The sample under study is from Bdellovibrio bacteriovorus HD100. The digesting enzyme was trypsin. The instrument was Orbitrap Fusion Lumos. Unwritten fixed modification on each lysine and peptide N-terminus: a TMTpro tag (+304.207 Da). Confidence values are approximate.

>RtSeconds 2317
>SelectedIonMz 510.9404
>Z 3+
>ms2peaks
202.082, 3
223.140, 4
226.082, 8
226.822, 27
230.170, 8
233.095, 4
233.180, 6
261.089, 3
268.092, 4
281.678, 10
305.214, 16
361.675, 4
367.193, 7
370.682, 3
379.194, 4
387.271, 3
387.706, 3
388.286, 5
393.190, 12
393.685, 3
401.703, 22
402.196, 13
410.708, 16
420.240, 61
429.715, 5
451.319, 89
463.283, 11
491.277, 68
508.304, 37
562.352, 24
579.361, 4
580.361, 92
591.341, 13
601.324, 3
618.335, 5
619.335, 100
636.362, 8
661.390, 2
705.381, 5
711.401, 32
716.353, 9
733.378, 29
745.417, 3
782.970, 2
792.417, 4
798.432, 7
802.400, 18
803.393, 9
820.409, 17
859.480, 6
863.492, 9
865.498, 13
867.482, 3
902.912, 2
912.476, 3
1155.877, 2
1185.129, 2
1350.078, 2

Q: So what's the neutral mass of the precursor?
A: 1529.799 Da, which is the difference m/z − 1.00728 multiplied by 3.

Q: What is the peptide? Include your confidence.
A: DAQNSMEK [high]

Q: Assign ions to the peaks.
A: internal NS (202.082) | internal ME-CO (233.095) | internal ME (261.089) | y2-H2O^2 (281.678) | whole tag (305.214) | b1 (420.240) | y1 (451.319) | a2 (463.283) | b2 (491.277) | y2-H2O (562.352) | y2 (580.361) | a3 (591.341) | b3-H2O (601.324) | b3 (619.335) | a4 (705.381) | y3 (711.401) | b4-NH3 (716.353) | b4 (733.378) | a5 (792.417) | y4 (798.432) | b5-H2O (802.400) | b5 (820.409) | y5 (912.476)

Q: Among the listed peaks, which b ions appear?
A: b1, b2, b3, b4 and b5.

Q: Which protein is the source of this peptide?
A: Universal stress protein (Bd3193, Q6MIG5), residues 228 to 235.

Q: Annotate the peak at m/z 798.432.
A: The peak at m/z 798.432 is assigned to y4, which represents the last 4 residues (SMEK), charge 1+.